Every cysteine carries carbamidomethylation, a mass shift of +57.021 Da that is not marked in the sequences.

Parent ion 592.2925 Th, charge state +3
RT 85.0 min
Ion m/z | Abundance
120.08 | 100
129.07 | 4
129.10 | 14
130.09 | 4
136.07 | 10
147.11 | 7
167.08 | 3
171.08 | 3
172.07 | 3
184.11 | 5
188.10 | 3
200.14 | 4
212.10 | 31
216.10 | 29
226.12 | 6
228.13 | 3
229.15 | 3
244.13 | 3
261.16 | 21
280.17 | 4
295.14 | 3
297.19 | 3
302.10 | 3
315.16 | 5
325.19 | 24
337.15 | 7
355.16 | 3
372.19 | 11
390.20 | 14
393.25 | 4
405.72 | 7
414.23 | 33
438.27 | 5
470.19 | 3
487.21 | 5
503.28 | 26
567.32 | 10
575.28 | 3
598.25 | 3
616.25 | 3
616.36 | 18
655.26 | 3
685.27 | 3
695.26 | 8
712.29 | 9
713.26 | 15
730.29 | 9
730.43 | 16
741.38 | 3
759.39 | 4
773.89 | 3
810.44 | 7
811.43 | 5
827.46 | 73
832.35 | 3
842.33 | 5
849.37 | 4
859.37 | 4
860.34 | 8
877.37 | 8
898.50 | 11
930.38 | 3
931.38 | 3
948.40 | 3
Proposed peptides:
  TNVGDEGGFAPNILENK (very strong)
PTMs: none | Elemental formula: C76H119N21O28 | Share of listed intensity explained: 80% | Bond coverage: 12 of 16 | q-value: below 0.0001 | Source protein: Alpha-enolase (ENO1, P06733) | Species: Homo sapiens | Measured neutral mass: 1773.856 Da
Fragment matches: 120.08 is F immonium | 129.10 is y1-H2O | 130.09 is y1-NH3 | 147.11 is y1 | 184.11 is int. PN-CO | 188.10 is a2 | 200.14 is int. NI-CO | 212.10 is int. PN | 216.10 is b2 | 228.13 is int. NI | 244.13 is y2-NH3 | 261.16 is y2 | 302.10 is int. GDE | 315.16 is b3 | 325.19 is int. PNI | 355.16 is b4-NH3 | 372.19 is b4 | 390.20 is y3 | 405.72 is y7-NH3++ | 414.23 is y7++ | 438.27 is int. PNIL | 470.19 is b5-NH3 | 487.21 is b5 | 503.28 is y4 | 567.32 is int. PNILE | 598.25 is b6-H2O | 616.25 is b6 | 616.36 is y5 | 655.26 is b7-H2O | 712.29 is b8-H2O | 810.44 is y7-NH3 | 827.46 is y7 | 849.37 is a9 | 860.34 is b9-NH3 | 877.37 is b9 | 898.50 is y8 | 931.38 is b10-NH3 | 948.40 is b10

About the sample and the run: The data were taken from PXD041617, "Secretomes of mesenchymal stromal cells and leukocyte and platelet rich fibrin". Species: Homo sapiens. The study compares the secreted proteome of human bone marrow mesenchymal stromal cells with that of leukocyte- and platelet-rich fibrin, an established growth-factor therapy, in the context of wound healing and regeneration. Conditioned media from three donors per group were analysed by label-free quantitative proteomics, with an additional pooled sample per group. The peptides result from digestion with trypsin. For these measurements the instrument was LTQ Orbitrap Elite and fragmentation was done by HCD.